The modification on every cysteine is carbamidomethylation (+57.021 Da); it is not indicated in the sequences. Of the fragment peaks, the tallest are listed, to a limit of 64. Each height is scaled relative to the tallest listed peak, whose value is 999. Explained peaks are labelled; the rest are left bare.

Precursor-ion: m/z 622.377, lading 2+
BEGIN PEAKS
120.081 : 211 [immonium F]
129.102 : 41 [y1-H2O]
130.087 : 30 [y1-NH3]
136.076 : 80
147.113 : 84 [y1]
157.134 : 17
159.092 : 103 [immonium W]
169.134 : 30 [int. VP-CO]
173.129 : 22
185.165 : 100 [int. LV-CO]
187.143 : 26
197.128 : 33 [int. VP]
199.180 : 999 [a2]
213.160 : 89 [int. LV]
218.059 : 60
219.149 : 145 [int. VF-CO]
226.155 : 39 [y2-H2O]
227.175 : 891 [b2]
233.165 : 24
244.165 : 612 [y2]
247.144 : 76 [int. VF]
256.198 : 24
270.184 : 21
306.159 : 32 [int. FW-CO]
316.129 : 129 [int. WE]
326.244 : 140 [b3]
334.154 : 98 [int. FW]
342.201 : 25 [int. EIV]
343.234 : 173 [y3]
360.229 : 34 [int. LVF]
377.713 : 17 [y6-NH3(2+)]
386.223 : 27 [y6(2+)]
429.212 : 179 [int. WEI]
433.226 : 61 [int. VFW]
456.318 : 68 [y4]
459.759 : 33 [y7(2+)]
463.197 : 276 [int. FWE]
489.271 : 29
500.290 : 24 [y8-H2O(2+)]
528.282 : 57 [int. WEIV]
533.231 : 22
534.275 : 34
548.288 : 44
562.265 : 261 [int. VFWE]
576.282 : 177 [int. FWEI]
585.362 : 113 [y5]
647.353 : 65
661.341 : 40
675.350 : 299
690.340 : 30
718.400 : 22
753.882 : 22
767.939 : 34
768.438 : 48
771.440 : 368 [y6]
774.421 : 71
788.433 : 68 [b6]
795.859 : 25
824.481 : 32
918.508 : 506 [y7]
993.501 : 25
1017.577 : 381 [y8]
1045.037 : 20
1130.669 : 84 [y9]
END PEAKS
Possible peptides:
* LLVFWEIVPK	very high, 99%
Molecular formula: C64H98N12O13
Explained intensity: 86%
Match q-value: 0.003
Protein: Coatomer subunit beta (COPB1, P53618)
Specificity: one end was not made by the enzyme
Order taken from the database: none

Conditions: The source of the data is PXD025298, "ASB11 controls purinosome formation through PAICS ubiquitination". Source organism: Homo sapiens. Sample details: material: kidney cells; treatment: proteasome inhibitor MG132; dose: 1 mM; time: 16 hours; medium: SILAC DMEM with 10% dialyzed fetal bovine serum; extract: K-ε-GG ubiquitin remnant peptide enrichment; method: SILAC (heavy Arg10/Lys6 vs light), Orbitrap Elite; silac mix: ASB11 overexpression (heavy) vs empty vector (light). Enzymatic digestion was performed using trypsin. MS2 fragmentation method: HCD.